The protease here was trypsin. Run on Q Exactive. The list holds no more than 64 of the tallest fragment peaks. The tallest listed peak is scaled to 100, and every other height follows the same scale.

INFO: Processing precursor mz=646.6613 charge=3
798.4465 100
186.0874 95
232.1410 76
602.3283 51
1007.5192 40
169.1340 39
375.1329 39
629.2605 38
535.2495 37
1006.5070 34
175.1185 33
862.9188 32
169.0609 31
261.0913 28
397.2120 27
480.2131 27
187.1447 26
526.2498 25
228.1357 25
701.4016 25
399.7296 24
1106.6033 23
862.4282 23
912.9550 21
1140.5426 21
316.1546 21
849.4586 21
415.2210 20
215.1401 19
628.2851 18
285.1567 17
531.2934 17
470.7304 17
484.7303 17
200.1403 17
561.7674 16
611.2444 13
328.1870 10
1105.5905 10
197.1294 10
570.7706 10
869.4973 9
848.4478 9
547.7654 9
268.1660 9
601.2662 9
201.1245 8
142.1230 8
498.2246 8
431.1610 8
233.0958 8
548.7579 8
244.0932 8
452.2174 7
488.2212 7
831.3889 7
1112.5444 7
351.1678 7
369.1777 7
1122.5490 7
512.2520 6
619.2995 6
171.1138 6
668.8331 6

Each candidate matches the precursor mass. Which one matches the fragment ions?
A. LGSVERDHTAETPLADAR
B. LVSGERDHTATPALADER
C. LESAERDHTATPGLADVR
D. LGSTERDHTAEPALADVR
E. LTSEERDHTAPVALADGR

E, that is, LTSEERDHTAPVALADGR.

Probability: 99%
Annotation: y8 = 798.45 | y2 = 232.14 | y6 = 602.33 | b9^2 = 535.25 | y1 = 175.12 | a2 = 187.14 | b9-18^2 = 526.25 | y7 = 701.40 | y8^2 = 399.73 | y16^2 = 862.43 | y17^2 = 912.96 | b10 = 1140.54 | b2 = 215.14 | y5 = 531.29 | b8^2 = 484.73 | b10-18^2 = 561.77 | b2-18 = 197.13 | b10^2 = 570.77 | y9 = 869.50 | int(APV) = 268.17 | int(ADG) = 244.09 | b7 = 831.39 | a10 = 1112.54 | b11^2 = 619.30 | int(VA) = 171.11 | b12^2 = 668.83